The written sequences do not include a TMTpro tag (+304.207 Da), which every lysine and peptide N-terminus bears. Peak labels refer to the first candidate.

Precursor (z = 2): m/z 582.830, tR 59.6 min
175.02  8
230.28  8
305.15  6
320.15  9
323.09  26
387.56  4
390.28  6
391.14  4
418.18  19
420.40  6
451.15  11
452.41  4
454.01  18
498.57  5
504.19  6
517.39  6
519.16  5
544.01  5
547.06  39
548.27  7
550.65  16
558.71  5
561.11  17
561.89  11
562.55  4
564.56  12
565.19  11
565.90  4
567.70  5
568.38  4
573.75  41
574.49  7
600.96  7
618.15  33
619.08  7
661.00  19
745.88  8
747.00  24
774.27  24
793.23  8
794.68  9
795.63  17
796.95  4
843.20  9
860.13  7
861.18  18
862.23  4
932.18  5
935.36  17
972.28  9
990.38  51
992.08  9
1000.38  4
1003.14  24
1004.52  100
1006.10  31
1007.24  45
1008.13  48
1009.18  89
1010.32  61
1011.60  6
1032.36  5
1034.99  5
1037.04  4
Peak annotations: y1 +R at 175.02; y4 +LSE at 504.19; y5 +N at 618.15; y6 +E at 747.00; b1 +L at 418.18; b2 +E at 547.06; b3 +N at 661.00; b4 +L at 774.27; b5 +S at 861.18; b6 +E at 990.38; b5-H2O at 843.20; b6-H2O at 972.28; a1 at 390.28; a2 at 519.16; precursor-H2O^2+ at 573.75; y5 M+1 at 619.08; b5 M+1 at 862.23
Putative IDs: {"LENLSER": "very strong, 99%"}
Chemical formula: C43[13C]7H86N12[15N]2O17
Monoisotopic mass: 1163.6471 Da
Intensity explained: 31%
Backbone bonds with an ion: 6 of 6
Residues the ladder does not order: none

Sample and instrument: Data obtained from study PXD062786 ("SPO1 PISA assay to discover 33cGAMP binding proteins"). Species sampled: Bacillus phage SPO1. Infected lysate plus ligand (200 µM) heated 48–58 °C; soluble fraction reduced, alkylated, precipitated, trypsin/LysC digested, TMTpro 16-plex labelled, pooled, high-pH fractionated (6); Orbitrap Eclipse with FAIMS, 180-min nanoLC, SPS-MS3 quantification. Sample conditions: material: phage-infected cell lysate; extract: soluble protein after heat treatment (PISA); multiplexed conditions: buffer control, 3′3′-cGAMP 200 µM, 3′3′-cGG 200 µM; heat gradient 48–58 °C. Proteolysis was carried out with trypsin. Fragmentation by CID; spectra measured on Orbitrap Eclipse. Expect fragment mass errors of up to 0.5 m/z.